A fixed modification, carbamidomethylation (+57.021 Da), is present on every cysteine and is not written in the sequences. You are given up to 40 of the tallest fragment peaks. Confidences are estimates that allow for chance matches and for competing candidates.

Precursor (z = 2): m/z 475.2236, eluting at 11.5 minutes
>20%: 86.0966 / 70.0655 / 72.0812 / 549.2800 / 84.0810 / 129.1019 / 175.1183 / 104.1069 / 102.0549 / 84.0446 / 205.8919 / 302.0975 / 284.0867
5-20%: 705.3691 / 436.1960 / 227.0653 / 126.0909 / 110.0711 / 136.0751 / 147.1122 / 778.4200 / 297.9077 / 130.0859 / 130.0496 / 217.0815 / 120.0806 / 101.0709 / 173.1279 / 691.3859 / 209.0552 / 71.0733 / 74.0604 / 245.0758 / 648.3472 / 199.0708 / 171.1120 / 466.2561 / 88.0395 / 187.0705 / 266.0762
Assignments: {"175.1183": "y1", "436.1960": "y3", "549.2800": "y4", "648.3472": "y5", "705.3691": "y6", "245.0758": "b2", "302.0975": "b3", "227.0653": "b2-H2O", "284.0867": "b3-H2O", "130.0496": "a1", "217.0815": "a2", "72.0812": "imm V", "74.0604": "imm T", "86.0966": "imm L/I", "88.0395": "imm D"}
Peptide: (+42.01)-DSGVITCR
Certainty: likely

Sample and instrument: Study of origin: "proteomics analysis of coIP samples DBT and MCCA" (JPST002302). Sample source (organism): Mus musculus. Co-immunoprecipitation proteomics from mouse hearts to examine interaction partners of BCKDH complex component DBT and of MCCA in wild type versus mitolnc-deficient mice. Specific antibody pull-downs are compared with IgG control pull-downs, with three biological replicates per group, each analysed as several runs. Recorded for this sample: genotype: wild type; treatment: anti-MCCA antibody pull-down. The peptides come from proteins digested with trypsin. Instrument = Q Exactive; fragmentation = HCD.